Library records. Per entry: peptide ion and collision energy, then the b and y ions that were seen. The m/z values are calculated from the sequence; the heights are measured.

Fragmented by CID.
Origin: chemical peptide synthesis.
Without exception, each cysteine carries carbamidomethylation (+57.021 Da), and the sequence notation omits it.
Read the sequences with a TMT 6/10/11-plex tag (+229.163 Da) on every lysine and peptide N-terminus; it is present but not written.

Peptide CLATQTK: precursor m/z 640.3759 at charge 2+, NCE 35
<peaks>
mz=353.718 int=0.79 "y4++"
mz=376.276 int=0.74 "y1"
mz=389.237 int=0.07 "y5++"
mz=390.201 int=0.81 "b1"
mz=445.779 int=0.02 "y6++"
mz=477.323 int=0.60 "y2"
mz=503.285 int=0.67 "b2"
mz=574.322 int=0.88 "b3"
mz=605.382 int=0.36 "y3"
mz=675.370 int=0.33 "b4"
mz=706.430 int=0.86 "y4"
mz=777.467 int=1.00 "y5"
mz=803.428 int=0.40 "b5"
mz=890.551 int=0.74 "y6"
mz=904.476 int=0.24 "b6"
</peaks>

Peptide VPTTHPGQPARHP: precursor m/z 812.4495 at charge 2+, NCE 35
<peaks>
mz=329.239 int=0.33 "b1"
mz=409.231 int=0.03 "y3"
mz=480.268 int=0.02 "y4"
mz=524.293 int=0.01 "b8++"
mz=527.339 int=0.02 "b3"
mz=577.320 int=0.14 "y5"
mz=599.807 int=0.06 "y11++"
mz=608.338 int=0.01 "b10++"
mz=628.387 int=0.08 "b4"
mz=648.334 int=0.41 "y12++"
mz=686.388 int=0.48 "b11++"
mz=705.379 int=0.04 "y6"
mz=754.918 int=1.00 "b12++"
mz=762.401 int=0.09 "y7"
mz=765.446 int=0.32 "b5"
mz=859.453 int=0.48 "y8"
mz=996.512 int=0.12 "y9"
mz=1047.578 int=0.14 "b8"
mz=1097.560 int=0.04 "y10"
mz=1198.608 int=0.08 "y11"
mz=1215.668 int=0.03 "b10"
mz=1295.660 int=0.91 "y12"
mz=1371.769 int=0.04 "b11"
</peaks>

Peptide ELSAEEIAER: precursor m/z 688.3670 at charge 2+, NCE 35
<peaks>
mz=304.162 int=0.02 "y2"
mz=359.213 int=0.41 "b1"
mz=375.199 int=0.07 "y3"
mz=472.297 int=0.24 "b2"
mz=488.283 int=0.63 "y4"
mz=559.329 int=0.18 "b3"
mz=617.325 int=0.40 "y5"
mz=630.366 int=0.15 "b4"
mz=746.368 int=0.08 "y6"
mz=759.409 int=0.51 "b5"
mz=817.405 int=0.14 "y7"
mz=888.451 int=1.00 "b6"
mz=904.437 int=0.46 "y8"
mz=1001.535 int=0.39 "b7"
mz=1017.521 int=0.46 "y9"
mz=1072.572 int=0.23 "b8"
mz=1201.615 int=0.52 "b9"
</peaks>

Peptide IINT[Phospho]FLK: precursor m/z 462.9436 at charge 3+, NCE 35
<peaks>
mz=245.184 int=0.10 "y2++"
mz=318.718 int=0.10 "y3++"
mz=343.254 int=0.01 "b1"
mz=376.276 int=1.00 "y1"
mz=456.338 int=0.02 "b2"
mz=489.360 int=0.61 "y2"
mz=570.381 int=0.01 "b3"
mz=636.428 int=0.04 "y3"
mz=751.395 int=0.08 "b4"
mz=898.464 int=0.07 "b5"
</peaks>

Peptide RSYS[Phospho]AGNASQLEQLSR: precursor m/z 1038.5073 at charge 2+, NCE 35
<peaks>
mz=375.235 int=0.08 "y3"
mz=386.271 int=0.24 "b1"
mz=473.303 int=0.39 "b2"
mz=480.759 int=0.05 "y8++"
mz=503.294 int=0.53 "y4"
mz=516.278 int=0.08 "y9++"
mz=558.755 int=0.05 "b8++"
mz=573.299 int=0.08 "y10++"
mz=601.810 int=0.11 "y11++"
mz=602.271 int=0.13 "b9++"
mz=632.336 int=0.18 "y5"
mz=636.367 int=0.23 "b3"
mz=637.328 int=0.13 "y12++"
mz=666.301 int=0.08 "b10++"
mz=720.828 int=0.29 "y13++"
mz=722.843 int=0.04 "b11++"
mz=745.420 int=0.29 "y6"
mz=787.364 int=0.20 "b12++"
mz=802.359 int=0.19 "y14++"
mz=803.365 int=0.12 "b4"
mz=845.875 int=0.19 "y15++"
mz=851.393 int=0.36 "b13++"
mz=873.479 int=0.33 "y7"
mz=874.402 int=0.31 "b5"
mz=907.935 int=0.18 "b14++"
mz=931.424 int=0.44 "b6"
mz=951.451 int=0.47 "b15++"
mz=960.511 int=1.00 "y8"
mz=1031.548 int=0.08 "y9"
mz=1045.467 int=0.04 "b7"
mz=1116.504 int=0.22 "b8"
mz=1145.591 int=0.15 "y10"
mz=1202.612 int=0.35 "y11"
mz=1203.536 int=0.43 "b9"
mz=1273.650 int=0.65 "y12"
mz=1331.594 int=0.09 "b10"
mz=1440.648 int=0.12 "y13"
mz=1444.678 int=0.09 "b11"
mz=1573.721 int=0.19 "b12"
mz=1603.711 int=0.07 "y14"
mz=1690.743 int=0.12 "y15"
mz=1701.780 int=0.12 "b13"
mz=1814.864 int=0.03 "b14"
mz=1901.896 int=0.09 "b15"
</peaks>